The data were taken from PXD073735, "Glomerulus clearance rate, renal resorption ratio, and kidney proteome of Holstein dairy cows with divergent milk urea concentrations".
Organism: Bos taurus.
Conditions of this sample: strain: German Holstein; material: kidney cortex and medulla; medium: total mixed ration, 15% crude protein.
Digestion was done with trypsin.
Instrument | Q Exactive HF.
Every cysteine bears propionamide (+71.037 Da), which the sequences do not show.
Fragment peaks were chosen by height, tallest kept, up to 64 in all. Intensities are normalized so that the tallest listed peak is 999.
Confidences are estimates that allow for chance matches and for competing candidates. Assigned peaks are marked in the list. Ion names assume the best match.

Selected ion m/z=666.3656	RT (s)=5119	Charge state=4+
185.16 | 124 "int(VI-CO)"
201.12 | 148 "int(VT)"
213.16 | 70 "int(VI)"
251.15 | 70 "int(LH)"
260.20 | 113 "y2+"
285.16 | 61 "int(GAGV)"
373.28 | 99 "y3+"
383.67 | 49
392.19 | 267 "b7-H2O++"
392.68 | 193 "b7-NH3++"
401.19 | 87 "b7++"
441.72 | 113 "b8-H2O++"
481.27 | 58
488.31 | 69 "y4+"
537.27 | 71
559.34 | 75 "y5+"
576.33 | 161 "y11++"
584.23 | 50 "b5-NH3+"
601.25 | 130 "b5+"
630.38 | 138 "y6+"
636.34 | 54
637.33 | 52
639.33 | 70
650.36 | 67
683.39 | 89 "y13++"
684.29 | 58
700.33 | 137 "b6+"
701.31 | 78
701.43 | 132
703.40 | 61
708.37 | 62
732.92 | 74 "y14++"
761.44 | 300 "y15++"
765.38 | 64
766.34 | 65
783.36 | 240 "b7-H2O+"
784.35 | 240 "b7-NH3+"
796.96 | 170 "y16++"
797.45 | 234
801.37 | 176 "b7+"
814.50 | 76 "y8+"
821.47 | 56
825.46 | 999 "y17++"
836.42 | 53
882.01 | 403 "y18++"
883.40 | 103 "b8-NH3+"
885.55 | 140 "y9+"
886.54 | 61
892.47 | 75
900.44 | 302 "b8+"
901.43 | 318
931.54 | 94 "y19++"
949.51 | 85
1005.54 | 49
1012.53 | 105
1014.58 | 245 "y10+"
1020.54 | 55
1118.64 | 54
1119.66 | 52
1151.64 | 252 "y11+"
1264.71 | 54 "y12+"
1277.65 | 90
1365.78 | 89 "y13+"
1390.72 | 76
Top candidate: NKDDQVTVIGAGVTLHEALAAADLLK (prob. 99%)
Modifications: none | Precursor mass error: -0.2 ppm | Share of listed intensity explained: 73% | Protein: Transketolase (TKT, Q6B855) | Location: 498-523 | Taxon: Bos taurus | Observed mass: 2661.433 Da